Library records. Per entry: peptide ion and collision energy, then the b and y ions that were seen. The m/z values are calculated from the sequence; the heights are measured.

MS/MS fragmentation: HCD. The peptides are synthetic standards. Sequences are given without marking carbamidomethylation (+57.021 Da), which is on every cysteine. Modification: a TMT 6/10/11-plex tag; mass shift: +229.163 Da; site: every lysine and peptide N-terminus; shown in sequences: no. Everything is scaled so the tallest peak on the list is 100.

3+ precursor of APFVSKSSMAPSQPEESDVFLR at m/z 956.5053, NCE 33
175.12/32[y1]  301.21/100[b1]  435.27/8[y3]  534.34/52[y4]  544.85/12[b6²⁺]  545.33/8[b3]  546.27/4[y9²⁺]  588.36/12[b7²⁺]  631.88/24[b8²⁺]  644.40/8[b4]
697.40/56[b9²⁺]  702.34/8[y12²⁺]  732.92/100[b10²⁺]  736.40/12[y6]  824.96/12[b12²⁺]  865.44/8[y7]  888.99/40[b13²⁺]  1002.04/8[b15²⁺]  1066.56/4[b16²⁺]  1091.54/40[y9]
1112.56/8[y18²⁺]  1167.59/16[b18²⁺]  1284.15/32[y21²⁺]  1403.68/28[y12]  1464.83/4[b10]  1474.72/8[y13]

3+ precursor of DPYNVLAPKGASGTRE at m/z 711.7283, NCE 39
148.06/1[y1]  304.16/3[y2]  345.20/100[b1]  405.21/1[y3]  442.25/14[b2]  462.23/3[y4]  549.26/4[y5]  566.32/24[y9²⁺]  601.84/11[y10²⁺]  605.31/17[b3]
620.30/2[y6]  658.38/8[y11²⁺]  677.32/7[y7]  707.91/2[y12²⁺]  719.36/50[b4]  764.94/3[y13²⁺]  818.42/25[b5]  846.47/3[y14²⁺]  894.99/14[y15²⁺]  915.51/2[b14²⁺]
931.51/9[b6]  1002.55/8[b7]  1034.58/1[y8]  1131.63/16[y9]  1202.67/10[y10]  1315.75/5[y11]  1414.82/2[y12]  1528.86/2[y13]

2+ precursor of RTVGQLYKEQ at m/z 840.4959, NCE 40
147.08/13[y1]  386.27/100[b1]  442.78/10[b6²⁺]  487.32/32[b2]  586.39/15[b3]  633.38/63[y3]  643.41/39[b4]  702.94/29[b8²⁺]  767.46/32[b9²⁺]  771.47/27[b5]
796.44/45[y4]  884.55/16[b6]  909.52/29[y5]  1047.61/35[b7]  1094.60/19[y7]  1294.72/15[y9]

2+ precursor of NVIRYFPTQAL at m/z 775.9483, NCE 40
132.10/43[y1]  203.14/19[y2]  331.20/9[y3]  344.21/85[b1]  432.25/3[y4]  438.27/22[b5²⁺]  443.28/100[b2]  511.80/36[b6²⁺]  529.30/28[y5]  556.37/63[b3]
560.33/30[b7²⁺]  610.85/39[b8²⁺]  674.88/75[b9²⁺]  676.37/9[y6]  710.40/18[b10²⁺]  712.47/19[b4]  875.53/7[b5]  1022.60/15[b6]  1108.61/15[y9]  1207.68/13[y10]
1220.70/10[b8]  1348.76/4[b9]

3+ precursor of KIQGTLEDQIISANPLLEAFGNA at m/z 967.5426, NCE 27
408.19/9[y4]  672.40/9[b8²⁺]  736.43/22[b9²⁺]  792.97/43[b10²⁺]  849.51/57[b11²⁺]  893.03/13[b12²⁺]  928.55/17[b13²⁺]  931.49/9[y9]  985.57/100[b14²⁺]  1090.64/17[b16²⁺]
1147.18/9[b17²⁺]  1211.70/9[b18²⁺]  1247.22/9[b19²⁺]

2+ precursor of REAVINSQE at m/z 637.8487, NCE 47
148.06/14[y1]  276.12/5[y2]  343.21/46[b4²⁺]  386.27/41[b1]  399.76/23[b5²⁺]  456.78/50[b6²⁺]  500.29/18[b7²⁺]  515.31/22[b2]  586.35/66[b3]  685.42/100[b4]
798.50/26[b5]  912.55/35[b6]  999.58/4[b7]

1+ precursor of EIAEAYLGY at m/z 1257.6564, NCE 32
359.21/30[b1]  472.30/29[b2]  543.33/30[b3]  672.38/78[b4]  743.41/100[b5]  906.48/83[b6]  1019.56/31[b7]  1076.58/14[b8]